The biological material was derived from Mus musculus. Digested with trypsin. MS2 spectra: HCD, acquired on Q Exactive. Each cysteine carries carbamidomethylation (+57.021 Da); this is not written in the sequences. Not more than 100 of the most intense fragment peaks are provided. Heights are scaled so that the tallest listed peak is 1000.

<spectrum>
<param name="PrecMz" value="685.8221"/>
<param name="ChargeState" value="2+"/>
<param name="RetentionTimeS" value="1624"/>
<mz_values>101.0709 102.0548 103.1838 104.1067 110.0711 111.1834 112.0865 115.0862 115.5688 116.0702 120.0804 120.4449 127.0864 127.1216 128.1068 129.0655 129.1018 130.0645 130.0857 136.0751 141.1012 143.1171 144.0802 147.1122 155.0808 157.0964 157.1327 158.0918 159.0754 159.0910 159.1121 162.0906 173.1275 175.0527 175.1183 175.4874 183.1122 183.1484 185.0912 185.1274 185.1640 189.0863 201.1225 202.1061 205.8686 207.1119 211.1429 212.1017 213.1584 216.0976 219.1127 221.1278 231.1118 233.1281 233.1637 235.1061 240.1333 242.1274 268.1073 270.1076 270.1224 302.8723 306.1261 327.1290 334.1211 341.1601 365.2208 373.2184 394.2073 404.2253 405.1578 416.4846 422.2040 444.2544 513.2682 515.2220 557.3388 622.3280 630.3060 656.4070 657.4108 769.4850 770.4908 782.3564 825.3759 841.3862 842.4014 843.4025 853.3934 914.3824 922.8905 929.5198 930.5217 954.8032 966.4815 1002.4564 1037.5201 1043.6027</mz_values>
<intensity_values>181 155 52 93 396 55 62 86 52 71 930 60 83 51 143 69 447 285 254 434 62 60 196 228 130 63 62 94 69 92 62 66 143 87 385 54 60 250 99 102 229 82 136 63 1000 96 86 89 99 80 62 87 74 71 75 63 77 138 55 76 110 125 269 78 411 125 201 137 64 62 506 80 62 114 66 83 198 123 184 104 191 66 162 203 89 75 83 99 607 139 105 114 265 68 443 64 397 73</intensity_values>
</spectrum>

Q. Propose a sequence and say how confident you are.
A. M(ox)WAIACFATQR
Assignment confidence: 98%

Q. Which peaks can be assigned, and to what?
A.
ion	m/z
y1	175.1183
y3	404.2253
y5	622.3280
y6	782.3564
y7	853.3934
y8	966.4815
y9	1037.5201
b2	334.1211
b3	405.1578
y1-NH3	158.0918
b2-CH4SO	270.1224
b3-CH4SO	341.1601
a2	306.1261
Q immonium	101.0709
R-NH3 immonium	112.0865
F immonium	120.0804
W immonium	159.0910
Apparently also in the isolation window: GDGPICLVLAPTR (2+, m/z 684.87): b4 327.1290, y3 373.2184, y4 444.2544, y5 557.3388, y6 656.4070, y7 769.4850, y8 929.5198